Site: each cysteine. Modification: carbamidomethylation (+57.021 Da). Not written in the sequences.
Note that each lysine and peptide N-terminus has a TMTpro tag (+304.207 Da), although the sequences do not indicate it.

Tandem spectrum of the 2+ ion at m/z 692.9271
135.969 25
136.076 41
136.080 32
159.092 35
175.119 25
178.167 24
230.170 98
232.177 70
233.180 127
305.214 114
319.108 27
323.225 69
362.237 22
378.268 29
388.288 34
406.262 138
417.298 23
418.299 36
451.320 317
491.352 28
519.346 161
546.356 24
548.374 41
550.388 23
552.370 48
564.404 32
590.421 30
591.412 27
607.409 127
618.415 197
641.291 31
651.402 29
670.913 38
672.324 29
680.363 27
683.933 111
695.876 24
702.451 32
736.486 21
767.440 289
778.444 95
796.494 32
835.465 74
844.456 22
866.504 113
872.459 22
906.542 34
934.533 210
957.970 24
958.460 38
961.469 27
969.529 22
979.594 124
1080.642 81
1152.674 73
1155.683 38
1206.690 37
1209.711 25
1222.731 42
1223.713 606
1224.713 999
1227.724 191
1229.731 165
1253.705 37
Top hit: TLVCGVK [confident, 99%]
Precursor error: -0.6 ppm; Bond coverage: 6 of 6; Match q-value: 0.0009; Taxon: Mus musculus; Measured neutral mass: 1383.840 Da
Peak labels: whole tag at 305.214; a1 at 378.268; b1 at 406.262; y1 at 451.320; a2 at 491.352; b2 at 519.346; y2 at 550.388; a3 at 590.421; y3 at 607.409; b3 at 618.415; y4 at 767.440; b4 at 778.444; b5 at 835.465; y5 at 866.504; a6 at 906.542; b6 at 934.533; y6 at 979.594

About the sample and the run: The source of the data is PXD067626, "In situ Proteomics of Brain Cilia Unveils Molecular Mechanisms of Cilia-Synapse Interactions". Species of origin: Mus musculus. Sample details: extract: streptavidin-enriched biotinylated proteins; fraction: fraction 9. Enzyme: trypsin. Dissociation method: HCD.